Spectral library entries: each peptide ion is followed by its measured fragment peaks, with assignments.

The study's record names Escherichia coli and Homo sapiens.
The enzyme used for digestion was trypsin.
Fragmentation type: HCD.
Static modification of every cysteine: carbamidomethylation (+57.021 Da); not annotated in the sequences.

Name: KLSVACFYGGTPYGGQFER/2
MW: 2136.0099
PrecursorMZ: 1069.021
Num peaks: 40
110.07 237
120.08 206 Imm-F
129.10 999
136.08 159 Imm-Y
141.10 130
147.11 150
155.12 129
171.11 186 internal-VA
175.12 658 y1
183.15 119
187.11 152 internal-SV
197.17 148
199.14 299
224.18 127 b2-H2O
226.12 121
232.08 117 internal-AC
242.19 196 b2
258.14 119 internal-SVA
270.18 430
329.22 156 b3
400.29 165
499.32 196 b5
527.35 214
693.33 250 y6
953.45 887 y8
1060.01 127 precursor-H2O^2
1060.51 199 precursor-NH3^2
1111.50 159 y10
1112.51 167 y10 M+1
1168.54 756 y11
1170.52 184
1184.56 137 b11
1248.63 133
1331.61 571 y12
1462.69 137
1478.64 252 y13
1479.66 376
1638.67 278 y14
1709.76 299 y15
1710.70 262
How sure: firm

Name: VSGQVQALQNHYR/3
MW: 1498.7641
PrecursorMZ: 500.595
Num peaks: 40
101.07 450 Imm-Q
110.07 411 Imm-H
120.08 999
129.07 109
129.10 478
130.09 166
136.08 267 Imm-Y
141.10 135
143.12 331
145.06 153
147.11 122
158.09 76 y1-NH3
159.11 291 a2
162.09 85
169.06 103
171.15 178
173.13 245
175.12 376 y1
183.11 169
186.09 363
187.11 202 b2
200.14 109
201.12 143
228.13 165
240.13 88
273.12 265 internal-SGQ
338.18 80 y2
372.19 87 b4
506.75 135 y8-NH3^2
547.19 126
589.29 110 y4
590.27 87
634.22 98
717.34 230 y5
802.44 185
830.42 249 y6
901.47 385 y7
1029.53 275 y8
1030.52 125
1128.58 124 y9
How sure: firm

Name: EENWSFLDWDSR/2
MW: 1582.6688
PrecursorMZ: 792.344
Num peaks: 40
102.06 104 a1
110.07 64
120.08 349 Imm-F
129.07 67
129.10 101
130.07 220
136.08 89
159.09 466 Imm-W
167.08 67
175.12 161 y1
200.14 61
213.09 112
214.12 61
231.10 207 a2
241.08 253 b2-H2O
256.11 85
259.09 181 b2
262.15 999 y2
273.13 223
284.10 91
299.14 92
301.13 78
355.13 289 b3-H2O
360.15 62 y3-NH3
373.14 175 b3
377.17 133 y3
496.18 57
513.21 137
541.20 63 b4-H2O
563.26 480 y4
677.29 64
678.29 250 y5
748.30 62
938.43 274 y7
950.46 79
1025.47 602 y8
1058.51 72
1211.55 95 y9
1212.54 82
1325.58 84 y10
How sure: firm

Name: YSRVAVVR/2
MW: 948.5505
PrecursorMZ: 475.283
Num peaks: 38
102.05 62
109.08 65
110.07 500
116.07 96
120.08 161
129.10 188
130.09 62
133.05 68
136.09 999
148.08 67
158.09 220 y1-NH3
164.08 452
175.12 369 y1
185.13 79
193.10 229
202.47 63
205.11 148
206.09 115
215.11 120
223.12 98
232.14 76
233.10 113
251.11 414
252.11 72
256.17 182
328.20 144
350.18 92
407.21 74 b3
444.29 100 y4
466.28 370 precursor-H2O^2
488.28 78
506.27 141 b4
600.38 316
601.38 149
617.32 151
699.45 369 y6
730.40 84
786.48 392 y7
How sure: firm